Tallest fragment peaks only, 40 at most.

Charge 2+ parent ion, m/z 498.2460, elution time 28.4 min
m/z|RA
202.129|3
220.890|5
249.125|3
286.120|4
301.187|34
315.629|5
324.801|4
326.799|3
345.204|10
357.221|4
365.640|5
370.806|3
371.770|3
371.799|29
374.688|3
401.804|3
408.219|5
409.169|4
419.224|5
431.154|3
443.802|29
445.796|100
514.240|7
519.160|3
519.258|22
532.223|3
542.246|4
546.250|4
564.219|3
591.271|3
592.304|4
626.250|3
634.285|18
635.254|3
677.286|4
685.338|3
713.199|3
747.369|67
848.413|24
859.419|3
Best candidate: FTLDAM[Oxidation]PGK 70% / FTLDSMPGK 15%
More than one sequence is compatible with the scan.
Fragment annotation, assuming the first:
301.187 → y3
519.258 → y5
634.285 → y6
747.369 → y7
848.413 → y8
249.125 → b2

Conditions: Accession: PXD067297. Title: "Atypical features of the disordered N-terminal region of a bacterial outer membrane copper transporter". Sample from Caulobacter vibrioides NA1000. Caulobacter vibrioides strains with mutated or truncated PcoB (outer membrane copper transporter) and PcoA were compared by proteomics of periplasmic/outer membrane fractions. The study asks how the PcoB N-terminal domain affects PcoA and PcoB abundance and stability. Sample details: strain: NA1000; medium: PYE. Cleaved with trypsin. The instrument used was timsTOF Pro.